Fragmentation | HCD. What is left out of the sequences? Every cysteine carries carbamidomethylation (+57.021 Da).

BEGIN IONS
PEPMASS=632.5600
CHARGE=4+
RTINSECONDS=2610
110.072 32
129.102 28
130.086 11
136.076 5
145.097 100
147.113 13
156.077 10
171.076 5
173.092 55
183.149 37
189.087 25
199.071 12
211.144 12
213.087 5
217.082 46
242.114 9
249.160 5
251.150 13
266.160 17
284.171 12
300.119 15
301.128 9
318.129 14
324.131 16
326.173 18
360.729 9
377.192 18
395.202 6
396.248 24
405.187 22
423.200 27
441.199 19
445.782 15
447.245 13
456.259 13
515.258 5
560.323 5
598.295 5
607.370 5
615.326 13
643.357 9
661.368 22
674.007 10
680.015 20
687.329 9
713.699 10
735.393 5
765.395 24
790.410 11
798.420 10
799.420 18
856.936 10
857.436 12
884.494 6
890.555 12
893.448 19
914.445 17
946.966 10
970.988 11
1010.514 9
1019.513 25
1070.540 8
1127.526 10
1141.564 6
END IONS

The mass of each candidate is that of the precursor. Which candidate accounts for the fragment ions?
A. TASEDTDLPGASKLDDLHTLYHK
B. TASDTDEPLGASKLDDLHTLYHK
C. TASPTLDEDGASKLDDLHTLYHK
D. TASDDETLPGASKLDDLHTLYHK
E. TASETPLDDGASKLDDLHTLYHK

Selected: E, TASETPLDDGASKLDDLHTLYHK. Totals of matched b and y ions: 11 for A, 10 for B, 11 for C, 11 for D and 16 for E.

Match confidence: high, 99%
What each peak is:
110.072: Imm-H
129.102: y(1)-H2O
130.086: y(1)-NH3
136.076: Imm-Y
145.097: a(2)
147.113: y(1)
173.092: b(2)
183.149: internal PL-CO
189.087: internal SE-CO
199.071: internal SE-H2O
211.144: internal PL
217.082: internal SE
242.114: b(3)-H2O
251.150: internal LH
266.160: y(2)-H2O
284.171: y(2)
300.119: internal SET-H2O
301.128: internal YH
318.129: internal SET
326.173: internal PLD
441.199: internal PLDD
456.259: y(7)(2+)
515.258: internal HTLY
560.323: y(4)
643.357: y(5)-H2O
661.368: y(5)
680.015: y(18)(3+)
713.699: y(19)(3+)
735.393: y(12)(2+)
790.410: y(14)-H2O(2+)
798.420: y(6)
799.420: y(14)(2+)
856.936: y(15)(2+)
857.436: y(15)(2+) 13C
914.445: y(16)(2+)
970.988: y(17)(2+)
1010.514: y(18)-H2O(2+)
1019.513: y(18)(2+)
1141.564: y(9)